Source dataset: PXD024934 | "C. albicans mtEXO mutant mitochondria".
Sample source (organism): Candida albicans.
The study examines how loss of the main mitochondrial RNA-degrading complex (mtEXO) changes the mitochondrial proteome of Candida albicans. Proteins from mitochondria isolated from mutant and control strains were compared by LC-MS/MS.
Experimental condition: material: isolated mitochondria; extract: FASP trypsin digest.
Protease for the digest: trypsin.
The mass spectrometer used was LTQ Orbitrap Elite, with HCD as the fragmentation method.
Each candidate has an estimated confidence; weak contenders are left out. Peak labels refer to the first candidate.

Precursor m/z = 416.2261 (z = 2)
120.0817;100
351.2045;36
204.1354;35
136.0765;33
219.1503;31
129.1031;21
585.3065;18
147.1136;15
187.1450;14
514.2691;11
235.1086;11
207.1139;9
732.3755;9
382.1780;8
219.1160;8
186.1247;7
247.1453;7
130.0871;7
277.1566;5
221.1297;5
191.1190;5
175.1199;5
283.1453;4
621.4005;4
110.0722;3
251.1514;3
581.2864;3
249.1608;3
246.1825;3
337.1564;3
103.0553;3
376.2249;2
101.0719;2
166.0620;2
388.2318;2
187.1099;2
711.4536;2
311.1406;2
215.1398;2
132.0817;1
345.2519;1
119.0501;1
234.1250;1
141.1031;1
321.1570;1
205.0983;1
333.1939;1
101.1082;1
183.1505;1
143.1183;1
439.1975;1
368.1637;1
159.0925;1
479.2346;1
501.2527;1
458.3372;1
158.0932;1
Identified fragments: 147.1136 is y1 +K; 204.1354 is y2 +G; 351.2045 is y3 +F; 514.2691 is y4 +Y; 585.3065 is y5 +A; 732.3755 is y6 +F; 247.1453 is b2 +VF; 129.1031 is y1-H2O; 130.0871 is y1-NH3; 186.1247 is y2-H2O; 187.1099 is y2-NH3; 333.1939 is y3-H2O; 219.1503 is a2; 191.1190 is int(FA-CO); 205.0983 is int(FG); 207.1139 is int(AY-CO); 219.1160 is int(FA); 235.1086 is int(AY); 283.1453 is int(YF-CO); 311.1406 is int(YF); 368.1637 is int(YFG); 382.1780 is int(FAY); 439.1975 is int(AYFG); 101.1082 is imm(K); 120.0817 is imm(F); 136.0765 is imm(Y)
Putative peptide: VFAYFGK
Assignment confidence: very strong, 99%
Mods: none | Chemical formula: C43H58N8O9 | Calculated monoisotopic mass: 830.4327 Da | Precursor error: +6.0 ppm | Share of listed intensity explained: 82% | Backbone bonds with an ion: 6 of 6 | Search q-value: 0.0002